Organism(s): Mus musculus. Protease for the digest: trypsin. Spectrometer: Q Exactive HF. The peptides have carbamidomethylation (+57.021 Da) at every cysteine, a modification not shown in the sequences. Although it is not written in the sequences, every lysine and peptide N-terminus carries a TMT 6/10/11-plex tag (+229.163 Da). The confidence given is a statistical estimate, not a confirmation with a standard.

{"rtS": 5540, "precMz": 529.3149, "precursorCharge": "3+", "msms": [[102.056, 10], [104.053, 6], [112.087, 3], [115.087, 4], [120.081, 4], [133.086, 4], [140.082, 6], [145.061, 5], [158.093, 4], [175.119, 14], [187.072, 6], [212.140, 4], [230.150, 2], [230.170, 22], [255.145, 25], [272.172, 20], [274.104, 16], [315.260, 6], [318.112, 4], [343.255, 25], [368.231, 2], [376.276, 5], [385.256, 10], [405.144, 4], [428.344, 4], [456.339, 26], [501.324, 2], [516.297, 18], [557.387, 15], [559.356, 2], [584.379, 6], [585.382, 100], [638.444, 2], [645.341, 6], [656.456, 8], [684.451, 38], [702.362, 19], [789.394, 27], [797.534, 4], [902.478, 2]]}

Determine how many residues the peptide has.
A total of 12 residues.

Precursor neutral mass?
1584.923 Da, calculated as (m/z − 1.00728) × 3.

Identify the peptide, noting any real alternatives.
* LLEVLSGEMLPR, confident, 99%

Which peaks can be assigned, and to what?
175.119,y1
272.172,y2
385.256,y3
516.297,y4
645.341,y5
702.362,y6
789.394,y7
902.478,y8
343.255,b1
456.339,b2
585.382,b3
684.451,b4
797.534,b5
158.093,y1-NH3
255.145,y2-NH3
368.231,y3-NH3
315.260,a1
428.344,a2
557.387,a3
656.456,a4
145.061,int SG
187.072,int GE
274.104,int SGE
318.112,int GEM
405.144,int SGEM
102.056,Imm-E
104.053,Imm-M
112.087,Imm-R-NH3
230.170,whole tag